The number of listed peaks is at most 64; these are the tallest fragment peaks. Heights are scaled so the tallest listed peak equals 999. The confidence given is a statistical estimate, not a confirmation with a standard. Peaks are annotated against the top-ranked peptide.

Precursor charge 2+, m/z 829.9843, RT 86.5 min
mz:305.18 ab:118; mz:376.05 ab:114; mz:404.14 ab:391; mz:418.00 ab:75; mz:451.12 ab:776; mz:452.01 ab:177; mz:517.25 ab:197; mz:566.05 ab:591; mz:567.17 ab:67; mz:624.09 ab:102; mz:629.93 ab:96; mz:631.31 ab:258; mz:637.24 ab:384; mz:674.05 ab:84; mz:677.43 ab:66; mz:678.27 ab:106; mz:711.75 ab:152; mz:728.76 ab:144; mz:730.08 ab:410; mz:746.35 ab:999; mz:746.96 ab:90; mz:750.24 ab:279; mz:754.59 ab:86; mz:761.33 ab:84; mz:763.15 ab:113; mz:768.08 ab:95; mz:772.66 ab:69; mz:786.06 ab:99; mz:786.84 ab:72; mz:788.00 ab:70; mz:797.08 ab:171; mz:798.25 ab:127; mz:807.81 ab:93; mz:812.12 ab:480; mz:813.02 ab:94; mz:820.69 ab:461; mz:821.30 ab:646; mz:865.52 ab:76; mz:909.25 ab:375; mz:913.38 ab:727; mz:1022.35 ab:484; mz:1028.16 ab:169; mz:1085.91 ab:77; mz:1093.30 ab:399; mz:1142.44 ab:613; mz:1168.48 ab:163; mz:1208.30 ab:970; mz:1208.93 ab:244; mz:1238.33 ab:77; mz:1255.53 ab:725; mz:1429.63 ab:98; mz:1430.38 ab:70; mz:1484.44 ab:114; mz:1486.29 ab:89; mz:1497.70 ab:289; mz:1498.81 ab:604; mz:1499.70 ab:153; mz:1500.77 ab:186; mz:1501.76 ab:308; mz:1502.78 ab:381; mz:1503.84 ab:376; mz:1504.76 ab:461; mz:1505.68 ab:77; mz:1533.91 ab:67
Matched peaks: y1 (451.12), y2 (566.05), y3 (637.24), y4 (750.24), y5 (913.38), y6 (1028.16), y7 (1142.44), y8 (1255.53), b1 (404.14), b2 (517.25), b3 (631.31), b4 (746.35), b5 (909.25), b6 (1022.35), b7 (1093.30), b8 (1208.30), y8-NH3 (1238.33), a1 (376.05), precursor-H2O(2+) (820.69), y1 M+1 (452.01), y2 M+1 (567.17)
Proposed sequence: [TMTpro]-VLNDYLADK[TMTpro]
Posterior probability: 99%
Runners-up: none found
PTMs: a TMTpro tag on the N-terminus and a TMTpro tag on K9 | Elemental formula: C63[13C]14H125N13[15N]4O22 | Calculated monoisotopic mass: 1657.9536 Da | Mass error: +0.3 ppm | Intensity explained: 55% | Neutral mass: 1657.954 Da | Specificity: one end was not made by the enzyme | Order not shown by the fragments: none

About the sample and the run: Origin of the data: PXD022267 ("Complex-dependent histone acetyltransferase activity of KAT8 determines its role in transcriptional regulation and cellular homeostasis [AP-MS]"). The specimen is from Homo sapiens. Sample details: strain: THP-1; material: cells, anti-FLAG immunoprecipitate; treatment: anti-FLAG pull-down; mixed bait: parental, FLAG-KANSL2, FLAG-KANSL3, FLAG-KAT8. Proteins were cut into peptides with trypsin. These are CID spectra acquired on Orbitrap Fusion Lumos. Fragment tolerance: 0.5 m/z.